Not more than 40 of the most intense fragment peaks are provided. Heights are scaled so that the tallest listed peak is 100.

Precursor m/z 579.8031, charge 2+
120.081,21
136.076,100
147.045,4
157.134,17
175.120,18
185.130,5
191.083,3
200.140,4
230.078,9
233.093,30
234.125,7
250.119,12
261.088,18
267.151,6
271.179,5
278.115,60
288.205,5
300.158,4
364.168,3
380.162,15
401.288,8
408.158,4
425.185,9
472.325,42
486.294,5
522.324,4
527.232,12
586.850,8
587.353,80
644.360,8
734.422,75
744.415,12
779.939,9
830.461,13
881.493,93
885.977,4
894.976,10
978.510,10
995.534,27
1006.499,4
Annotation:
| m/z | ion |
|---|---|
| 120.081 | imm F |
| 136.076 | imm Y |
| 157.134 | internal-AL-28 |
| 175.120 | y1 |
| 185.130 | internal-AL |
| 250.119 | a2 |
| 261.088 | b2-17 |
| 271.179 | y2-17 |
| 278.115 | b2 |
| 288.205 | y2 |
| 300.158 | internal-DAL |
| 401.288 | y3 |
| 408.158 | b3-17 |
| 425.185 | b3 |
| 472.325 | y4 |
| 587.353 | y5 |
| 734.422 | y6 |
| 881.493 | y7 |
| 978.510 | y8-17 |
| 995.534 | y8 |
Top candidate: YNFFDALLR
Posterior probability: 99%
Other candidates: -
Modifications: none
Share of listed intensity explained: 78%
Bonds covered: 8 of 8
Observed mass: 1157.592 Da
Residues whose order the peaks leave open: none

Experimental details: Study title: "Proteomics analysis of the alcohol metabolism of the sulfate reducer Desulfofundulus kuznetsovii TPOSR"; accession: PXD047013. organism=Desulfofundulus sp. TPOSR. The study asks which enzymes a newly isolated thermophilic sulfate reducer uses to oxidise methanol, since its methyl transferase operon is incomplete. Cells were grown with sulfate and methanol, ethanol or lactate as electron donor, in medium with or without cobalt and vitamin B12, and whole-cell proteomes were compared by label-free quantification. Experimental condition: strain: TPOSR (DSM 110707); genome: GCF_011393055.1; material: cells; treatment: lactate (20 mM) as electron donor; time: mid-exponential phase. For digestion, trypsin was used. Data were collected with HCD fragmentation on Orbitrap Exploris 480.